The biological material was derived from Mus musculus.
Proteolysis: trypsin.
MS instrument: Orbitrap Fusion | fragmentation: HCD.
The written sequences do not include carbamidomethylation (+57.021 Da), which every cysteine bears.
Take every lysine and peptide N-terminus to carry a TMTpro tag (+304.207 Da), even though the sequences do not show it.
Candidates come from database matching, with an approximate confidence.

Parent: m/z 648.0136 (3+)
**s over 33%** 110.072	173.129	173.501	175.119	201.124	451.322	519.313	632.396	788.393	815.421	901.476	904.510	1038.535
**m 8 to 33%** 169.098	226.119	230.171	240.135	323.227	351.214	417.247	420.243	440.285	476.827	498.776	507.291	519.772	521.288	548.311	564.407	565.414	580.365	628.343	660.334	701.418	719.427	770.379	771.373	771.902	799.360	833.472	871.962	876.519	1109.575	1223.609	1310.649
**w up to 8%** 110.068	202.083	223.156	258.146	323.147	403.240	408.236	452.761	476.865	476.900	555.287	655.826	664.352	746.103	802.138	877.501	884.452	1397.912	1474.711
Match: DVLSNAHIQNELER (99%)
Formula: C76[13C]7H137N23[15N]2O28; Error: -2.6 ppm; Backbone bonds with an ion: 11 of 13; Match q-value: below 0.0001; Protein: DNA-directed RNA polymerase II subunit RPB1 (Polr2a, P08775); Protein's organism: Mus musculus; Measured neutral mass: 1941.019 Da
Matched peaks: 175.119 -> y1; 417.247 -> y3; 660.334 -> y5; 788.393 -> y6; 901.476 -> y7; 1038.535 -> y8; 519.772 -> y8++; 1109.575 -> y9; 555.287 -> y9++; 1223.609 -> y10; 1310.649 -> y11; 655.826 -> y11++; 420.243 -> b1; 519.313 -> b2; 632.396 -> b3; 719.427 -> b4; 833.472 -> b5; 904.510 -> b6; 521.288 -> b7++; 770.379 -> y6-H2O; 771.373 -> y6-NH3; 701.418 -> b4-H2O; 876.519 -> a6; 173.129 -> LS-CO internal; 201.124 -> LS internal; 202.083 -> SN internal; 323.147 -> NAH internal; 110.072 -> immonium H